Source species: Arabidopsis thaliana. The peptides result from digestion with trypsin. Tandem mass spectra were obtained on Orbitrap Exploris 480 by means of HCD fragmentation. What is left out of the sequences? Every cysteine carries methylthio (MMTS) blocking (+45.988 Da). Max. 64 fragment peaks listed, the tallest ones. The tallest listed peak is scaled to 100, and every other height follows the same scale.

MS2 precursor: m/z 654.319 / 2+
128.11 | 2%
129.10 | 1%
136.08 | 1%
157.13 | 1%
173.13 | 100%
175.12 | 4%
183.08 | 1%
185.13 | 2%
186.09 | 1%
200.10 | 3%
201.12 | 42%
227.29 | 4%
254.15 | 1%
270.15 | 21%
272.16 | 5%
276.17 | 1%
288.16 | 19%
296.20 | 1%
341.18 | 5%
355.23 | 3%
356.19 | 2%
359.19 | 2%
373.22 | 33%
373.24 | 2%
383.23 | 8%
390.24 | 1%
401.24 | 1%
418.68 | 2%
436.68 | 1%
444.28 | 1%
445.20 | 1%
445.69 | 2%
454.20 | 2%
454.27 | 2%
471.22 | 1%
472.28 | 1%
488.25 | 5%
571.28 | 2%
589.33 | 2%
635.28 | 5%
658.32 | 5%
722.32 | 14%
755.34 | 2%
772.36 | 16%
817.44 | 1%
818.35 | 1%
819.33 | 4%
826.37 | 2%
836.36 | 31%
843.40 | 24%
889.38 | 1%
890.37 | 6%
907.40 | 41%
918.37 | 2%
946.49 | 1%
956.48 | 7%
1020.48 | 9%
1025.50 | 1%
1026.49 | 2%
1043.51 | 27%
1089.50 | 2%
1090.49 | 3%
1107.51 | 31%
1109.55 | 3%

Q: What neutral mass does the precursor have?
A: 1306.623 Da. Working: subtract the proton mass 1.00728 from the m/z, then multiply by 2.

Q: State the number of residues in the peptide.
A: Its length is 12 residues.

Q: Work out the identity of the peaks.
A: 157.13 -> internal-LA-CO; 173.13 -> a2; 175.12 -> y1; 185.13 -> internal-LA; 186.09 -> internal-AN; 201.12 -> b2; 254.15 -> internal-SLA-H2O; 270.15 -> b3-H2O; 272.16 -> internal-SLA; 276.17 -> y2; 288.16 -> b3; 356.19 -> y3-NH3; 373.22 -> y3; 383.23 -> b4-H2O; 401.24 -> b4; 418.68 -> y7++; 444.28 -> a5; 445.20 -> y8-H2O++; 445.69 -> y8-NH3++; 454.20 -> y8++; 454.27 -> b5-H2O; 471.22 -> y4-NH3; 472.28 -> b5; 488.25 -> y4; 571.28 -> y5-CH4SO; 635.28 -> y5; 658.32 -> y6-CH4SO; 722.32 -> y6; 772.36 -> y7-CH4SO; 818.35 -> y7-H2O; 819.33 -> y7-NH3; 836.36 -> y7; 843.40 -> y8-CH4SO; 889.38 -> y8-H2O; 890.37 -> y8-NH3; 907.40 -> y8; 956.48 -> y9-CH4SO; 1020.48 -> y9; 1043.51 -> y10-CH4SO; 1089.50 -> y10-H2O; 1090.49 -> y10-NH3; 1107.51 -> y10

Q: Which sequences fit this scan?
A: {"SISLANSM[Oxidation]DPTR": "99%"}